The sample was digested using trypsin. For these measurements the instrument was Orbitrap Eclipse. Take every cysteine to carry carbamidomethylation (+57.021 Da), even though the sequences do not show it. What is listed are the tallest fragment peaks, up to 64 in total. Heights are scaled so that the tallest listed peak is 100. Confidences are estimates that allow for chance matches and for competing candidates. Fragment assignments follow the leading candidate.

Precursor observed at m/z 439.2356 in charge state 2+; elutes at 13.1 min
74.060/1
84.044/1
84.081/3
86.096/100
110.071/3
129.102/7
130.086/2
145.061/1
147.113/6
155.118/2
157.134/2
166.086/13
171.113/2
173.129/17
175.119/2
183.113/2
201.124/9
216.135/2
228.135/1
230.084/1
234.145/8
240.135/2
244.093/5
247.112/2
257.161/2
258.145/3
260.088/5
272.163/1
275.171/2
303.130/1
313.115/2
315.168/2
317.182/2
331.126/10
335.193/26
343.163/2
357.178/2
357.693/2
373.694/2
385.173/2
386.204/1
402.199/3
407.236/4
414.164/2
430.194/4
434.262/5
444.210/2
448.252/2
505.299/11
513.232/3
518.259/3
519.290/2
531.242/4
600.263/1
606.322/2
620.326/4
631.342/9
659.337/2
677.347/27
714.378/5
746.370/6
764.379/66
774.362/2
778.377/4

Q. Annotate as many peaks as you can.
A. 147.113 y1, 234.145 y2, 335.193 y3, 434.262 y4, 505.299 y5, 620.326 y6, 677.347 y7, 764.379 y8, 201.124 b2, 258.145 b3, 444.210 b5, 129.102 y1-H2O, 130.086 y1-NH3, 216.135 y2-H2O, 317.182 y3-H2O, 659.337 y7-H2O, 746.370 y8-H2O, 183.113 b2-H2O, 240.135 b3-H2O, 173.129 a2, 145.061 internal SG, 171.113 internal AV, 244.093 internal GDA, 260.088 internal SGD, 272.163 internal AVT, 331.126 internal SGDA, 343.163 internal GDAV, 74.060 immonium T, 84.081 immonium K-NH3, 86.096 immonium L/I

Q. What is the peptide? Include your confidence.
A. ISGDAVTSK
ID confidence: high
Other contenders: nothing close

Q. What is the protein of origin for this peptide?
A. Helicase associated domain (Ha2) protein (TGME49_318440, A0A125YMN8), residues 379 to 387.

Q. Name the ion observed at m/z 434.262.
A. For m/z 434.262, the assignment is y4: the last 4 residues (VTSK), charge 1+.

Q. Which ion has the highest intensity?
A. The identity of the m/z 86.096 peak is immonium L/I: the immonium ion of leucine or isoleucine.